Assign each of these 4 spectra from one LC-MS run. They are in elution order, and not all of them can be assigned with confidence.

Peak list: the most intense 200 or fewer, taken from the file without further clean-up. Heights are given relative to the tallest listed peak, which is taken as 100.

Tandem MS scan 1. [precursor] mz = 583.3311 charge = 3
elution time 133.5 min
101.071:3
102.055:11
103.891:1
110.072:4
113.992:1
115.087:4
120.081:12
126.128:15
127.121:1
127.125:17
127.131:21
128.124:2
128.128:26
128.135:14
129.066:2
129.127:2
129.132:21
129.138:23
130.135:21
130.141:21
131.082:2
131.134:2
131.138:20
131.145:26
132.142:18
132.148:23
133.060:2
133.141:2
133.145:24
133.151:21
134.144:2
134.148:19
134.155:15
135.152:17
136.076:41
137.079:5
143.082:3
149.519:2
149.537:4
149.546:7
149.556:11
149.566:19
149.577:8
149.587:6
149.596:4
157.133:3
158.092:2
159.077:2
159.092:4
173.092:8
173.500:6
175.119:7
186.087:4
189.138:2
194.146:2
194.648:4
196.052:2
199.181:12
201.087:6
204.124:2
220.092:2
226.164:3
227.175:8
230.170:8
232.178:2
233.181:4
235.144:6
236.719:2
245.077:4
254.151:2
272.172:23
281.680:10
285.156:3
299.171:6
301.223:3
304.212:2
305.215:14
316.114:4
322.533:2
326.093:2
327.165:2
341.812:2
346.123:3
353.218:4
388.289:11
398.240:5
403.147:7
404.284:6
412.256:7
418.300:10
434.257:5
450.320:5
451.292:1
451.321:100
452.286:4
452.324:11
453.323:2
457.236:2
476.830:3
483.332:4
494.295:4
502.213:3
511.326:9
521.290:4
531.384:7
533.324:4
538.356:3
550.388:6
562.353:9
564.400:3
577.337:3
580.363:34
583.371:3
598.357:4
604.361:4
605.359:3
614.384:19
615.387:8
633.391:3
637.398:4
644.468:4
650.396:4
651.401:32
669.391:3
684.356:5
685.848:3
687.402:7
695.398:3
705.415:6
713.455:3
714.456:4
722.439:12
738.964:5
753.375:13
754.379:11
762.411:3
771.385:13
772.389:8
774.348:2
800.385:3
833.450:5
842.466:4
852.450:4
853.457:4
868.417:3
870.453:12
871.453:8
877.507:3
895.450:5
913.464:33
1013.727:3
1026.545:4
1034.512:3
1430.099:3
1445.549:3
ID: LLGQVSAEDLAAEK[+304.2071] (confidence 99%)
Modifications: a TMTpro tag on K14 | Calculated monoisotopic mass: 1746.9688 Da | Precursor error: +1.5 ppm | Matched intensity: 58% | Neutral mass: 1746.971 Da
Ions assigned:
451.321: y1
580.363: y2
913.464: b9
651.401: y3
131.145: reporter ion
128.128: reporter ion
133.145: reporter ion
132.148: reporter ion
129.138: reporter ion
127.131: reporter ion
130.141: reporter ion
130.135: reporter ion
133.151: reporter ion
129.132: reporter ion
131.138: reporter ion
134.148: reporter ion
132.142: reporter ion
127.125: reporter ion
135.152: reporter ion
134.155: reporter ion
126.128: reporter ion
305.215: intact tag
128.135: reporter ion
199.181: a2
722.439: y4
452.324: y1 iso1
102.055: immonium E
281.680: y2-H2O(2+)
562.353: y2-H2O
511.326: b5
227.175: b2
412.256: b4
403.147: SAED internal
299.171: LGQ internal
705.415: y4-NH3
398.240: LGQV internal
895.450: b9-H2O
1026.545: b10
483.332: a5
316.114: AED internal
494.295: b5-NH3
598.357: b6
101.071: immonium Q
226.164: y1(2+)
669.391: b7
285.156: GQV internal
633.391: y3-H2O
453.323: y1 iso2
128.124: reporter ion
133.141: reporter ion
129.127: reporter ion
131.134: reporter ion
134.144: reporter ion
127.121: reporter ion

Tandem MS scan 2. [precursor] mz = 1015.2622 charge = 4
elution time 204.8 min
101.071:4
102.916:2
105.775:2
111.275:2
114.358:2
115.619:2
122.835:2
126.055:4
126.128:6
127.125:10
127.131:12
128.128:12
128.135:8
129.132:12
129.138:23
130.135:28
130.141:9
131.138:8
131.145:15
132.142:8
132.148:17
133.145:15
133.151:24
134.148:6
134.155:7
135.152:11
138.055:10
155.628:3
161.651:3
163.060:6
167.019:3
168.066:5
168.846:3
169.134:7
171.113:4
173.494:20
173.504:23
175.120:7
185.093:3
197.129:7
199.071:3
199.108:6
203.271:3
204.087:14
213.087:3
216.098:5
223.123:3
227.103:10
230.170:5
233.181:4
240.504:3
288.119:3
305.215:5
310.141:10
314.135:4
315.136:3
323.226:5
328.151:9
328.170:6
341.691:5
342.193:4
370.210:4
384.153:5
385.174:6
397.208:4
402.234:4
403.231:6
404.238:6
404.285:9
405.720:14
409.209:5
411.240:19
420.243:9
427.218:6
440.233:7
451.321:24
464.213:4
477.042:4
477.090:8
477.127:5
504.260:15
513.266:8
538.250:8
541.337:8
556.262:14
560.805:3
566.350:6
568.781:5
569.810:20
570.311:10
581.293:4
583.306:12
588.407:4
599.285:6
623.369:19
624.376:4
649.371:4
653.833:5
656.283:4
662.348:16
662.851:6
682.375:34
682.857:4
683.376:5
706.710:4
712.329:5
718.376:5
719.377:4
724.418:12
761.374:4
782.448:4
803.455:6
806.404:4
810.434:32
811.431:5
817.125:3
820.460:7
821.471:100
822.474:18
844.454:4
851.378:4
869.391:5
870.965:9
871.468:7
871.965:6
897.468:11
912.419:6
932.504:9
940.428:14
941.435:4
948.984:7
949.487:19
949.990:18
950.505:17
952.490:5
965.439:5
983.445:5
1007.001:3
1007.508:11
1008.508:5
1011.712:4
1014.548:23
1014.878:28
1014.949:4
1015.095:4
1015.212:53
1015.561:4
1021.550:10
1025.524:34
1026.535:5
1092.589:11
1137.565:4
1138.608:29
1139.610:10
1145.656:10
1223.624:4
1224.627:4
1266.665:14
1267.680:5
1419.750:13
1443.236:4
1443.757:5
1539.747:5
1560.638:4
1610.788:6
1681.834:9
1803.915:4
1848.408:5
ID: [+304.2071]-DYVQSQLQGSEAAP[+15.9949]ETVEPSEAPVMAAEPTGDK[+304.2071] via the M+2 peak (confidence 50%); [+304.2071]-DYVQSQLQGSEAAPETVEPSEAPVM[+15.9949]AAEPTGDK[+304.2071] via the M+2 peak (confidence 20%); [+304.2071]-DYVQSQLQGSEAAPETVEP[+15.9949]SEAPVMAAEPTGDK[+304.2071] via the M+2 peak (confidence 10%); [+304.2071]-DYVQSQLQGSEAAPETVEPSEAP[+15.9949]VMAAEPTGDK[+304.2071] via the M+2 peak (confidence 10%)
Localization is not certain.
Neutral mass: 4057.020 Da (M+2 peak)
Ions assigned (first sequence):
821.471: y5
1025.524: b6
682.375: b3
810.434: b4
1138.608: b7
130.135: reporter ion
451.321: y1
133.151: reporter ion
129.138: reporter ion
411.240: y5(2+)
623.369: y3
822.474: y5 iso1
950.505: y6
132.148: reporter ion
131.145: reporter ion
133.145: reporter ion
1266.665: b8
1419.750: y11
724.418: y4
127.131: reporter ion
128.128: reporter ion
129.132: reporter ion
583.306: b2
1092.589: y8
1007.508: b6-H2O
897.468: b5
135.152: reporter ion
1139.610: b7 iso1
310.141: EPT-H2O internal
227.103: EP internal
127.125: reporter ion
1021.550: y7
1681.834: b13
932.504: y6-H2O
130.141: reporter ion
328.151: EPT internal
420.243: b1
131.138: reporter ion
128.135: reporter ion
132.142: reporter ion
134.155: reporter ion
197.129: PV internal
169.134: PV-CO internal
566.350: y2
328.170: PVM internal
385.174: EAAP[+15.9949] internal
599.285: PVMAAE internal
134.148: reporter ion
803.455: y5-H2O
427.218: TVEP internal
126.128: reporter ion
1610.788: b12
199.108: PT internal
1026.535: b6 iso1
216.098: QS internal
683.376: b3 iso1
1008.508: b6-H2O iso1
811.431: b4 iso1
305.215: intact tag
314.135: AP[+15.9949]E internal
402.234: y5-H2O(2+)
1224.627: y9 iso1
581.293: PSEAPV internal
1803.915: y15
1223.624: y9
101.071: immonium Q
171.113: PT-CO internal
624.376: y3 iso1
397.208: EAPV internal
370.210: QLQ internal
288.119: SEA internal
185.093: AP[+15.9949] internal

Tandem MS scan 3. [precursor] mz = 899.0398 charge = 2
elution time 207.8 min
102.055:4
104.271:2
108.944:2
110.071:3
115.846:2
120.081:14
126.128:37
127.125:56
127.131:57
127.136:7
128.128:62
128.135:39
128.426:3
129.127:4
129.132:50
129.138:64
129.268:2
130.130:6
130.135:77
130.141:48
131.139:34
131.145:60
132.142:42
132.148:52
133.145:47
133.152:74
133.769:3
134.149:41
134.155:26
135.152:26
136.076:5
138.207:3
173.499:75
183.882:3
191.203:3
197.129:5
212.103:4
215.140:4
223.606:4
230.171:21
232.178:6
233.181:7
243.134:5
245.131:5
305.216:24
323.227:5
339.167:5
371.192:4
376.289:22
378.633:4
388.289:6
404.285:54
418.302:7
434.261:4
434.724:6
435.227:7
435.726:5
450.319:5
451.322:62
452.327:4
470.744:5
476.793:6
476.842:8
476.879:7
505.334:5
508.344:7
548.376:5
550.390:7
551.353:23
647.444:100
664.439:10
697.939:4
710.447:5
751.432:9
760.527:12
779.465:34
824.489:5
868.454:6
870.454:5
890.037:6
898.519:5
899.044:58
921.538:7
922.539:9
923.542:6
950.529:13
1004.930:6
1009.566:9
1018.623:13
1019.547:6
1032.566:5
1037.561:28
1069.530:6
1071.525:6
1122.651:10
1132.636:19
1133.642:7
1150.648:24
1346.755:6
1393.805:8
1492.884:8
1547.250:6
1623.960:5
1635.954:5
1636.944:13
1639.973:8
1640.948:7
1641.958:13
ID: [+304.2071]-VFLN[+0.9840]GNSLPVK[+304.2071] (confidence 99%)
Modifications: a TMTpro tag on the N-terminus, deamidation on N4 and a TMTpro tag on K11 | Calculated monoisotopic mass: 1796.0693 Da | Precursor error: -2.4 ppm | Matched intensity: 79% | Neutral mass: 1796.065 Da
Ions assigned:
647.444: y3
130.135: reporter ion
133.152: reporter ion
129.138: reporter ion
451.322: y1
128.128: reporter ion
131.145: reporter ion
899.044: parent(2+)
127.131: reporter ion
127.125: reporter ion
404.285: b1
132.148: reporter ion
129.132: reporter ion
130.141: reporter ion
133.145: reporter ion
132.142: reporter ion
134.149: reporter ion
128.135: reporter ion
126.128: reporter ion
779.465: b4
131.139: reporter ion
1037.561: b7
134.155: reporter ion
135.152: reporter ion
1150.648: b8
305.216: intact tag
551.353: b2
376.289: a1
1132.636: b8-H2O
120.081: immonium F
950.529: b6
1018.623: y7
760.527: y4
1122.651: a8
664.439: b3
1009.566: a7
922.539: a6
1393.805: y10
550.390: y2
127.136: reporter ion
1133.642: b8-H2O iso1
890.037: parent-H2O(2+)
1019.547: b7-H2O
130.130: reporter ion
923.542: a6 iso1
197.129: PV internal
452.327: y1 iso1
129.127: reporter ion

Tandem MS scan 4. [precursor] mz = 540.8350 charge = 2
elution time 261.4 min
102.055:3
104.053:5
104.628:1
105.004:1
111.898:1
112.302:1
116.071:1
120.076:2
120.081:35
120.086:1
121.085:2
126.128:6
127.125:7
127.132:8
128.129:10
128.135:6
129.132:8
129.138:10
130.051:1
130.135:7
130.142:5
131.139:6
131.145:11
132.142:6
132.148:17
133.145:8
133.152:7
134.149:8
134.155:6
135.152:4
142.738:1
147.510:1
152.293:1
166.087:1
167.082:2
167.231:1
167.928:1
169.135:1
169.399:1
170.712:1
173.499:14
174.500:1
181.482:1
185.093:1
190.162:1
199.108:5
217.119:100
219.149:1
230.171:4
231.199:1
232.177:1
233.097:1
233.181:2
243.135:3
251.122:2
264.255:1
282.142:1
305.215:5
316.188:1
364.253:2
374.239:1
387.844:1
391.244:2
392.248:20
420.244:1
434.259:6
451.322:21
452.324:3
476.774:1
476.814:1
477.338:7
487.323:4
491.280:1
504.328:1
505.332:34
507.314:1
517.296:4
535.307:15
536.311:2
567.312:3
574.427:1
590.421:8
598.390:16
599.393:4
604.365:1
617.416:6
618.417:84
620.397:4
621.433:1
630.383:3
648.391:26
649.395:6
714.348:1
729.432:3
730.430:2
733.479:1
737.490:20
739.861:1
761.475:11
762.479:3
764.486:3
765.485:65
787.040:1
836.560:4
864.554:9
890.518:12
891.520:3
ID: [+304.2071]-SILFVPT (confidence 90%)
Modifications: a TMTpro tag on the N-terminus | Calculated monoisotopic mass: 1079.6551 Da | Precursor error: +0.3 ppm | Matched intensity: 70% | Neutral mass: 1079.655 Da
Ions assigned:
217.119: y2
618.417: b3
765.485: b4
120.081: immonium F
505.332: b2
392.248: b1
737.490: a4
132.148: reporter ion
131.145: reporter ion
128.129: reporter ion
129.138: reporter ion
864.554: b5
129.132: reporter ion
127.132: reporter ion
134.149: reporter ion
133.145: reporter ion
590.421: a3
133.152: reporter ion
127.125: reporter ion
130.135: reporter ion
477.338: a2
128.135: reporter ion
126.128: reporter ion
132.142: reporter ion
131.139: reporter ion
134.155: reporter ion
199.108: y2-H2O
130.142: reporter ion
305.215: intact tag
135.152: reporter ion
487.323: b2-H2O
836.560: a5
102.055: y1-H2O
364.253: a1
121.085: immonium F iso1
316.188: y3

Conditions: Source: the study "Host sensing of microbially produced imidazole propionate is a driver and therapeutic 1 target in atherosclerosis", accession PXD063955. Species sampled: Mus musculus. The study tests whether the microbial metabolite imidazole propionate (ImP) drives atherosclerosis through the imidazoline-1 receptor in myeloid cells. Mouse bone marrow-derived macrophages and embryonic fibroblasts were treated in vitro with or without ImP (10 µM), with or without the receptor antagonist AGN192403, for 3 h, then analysed by proteomics and phosphoproteomics. The proteins had been digested by trypsin. Which instrument and fragmentation? Orbitrap Fusion and HCD.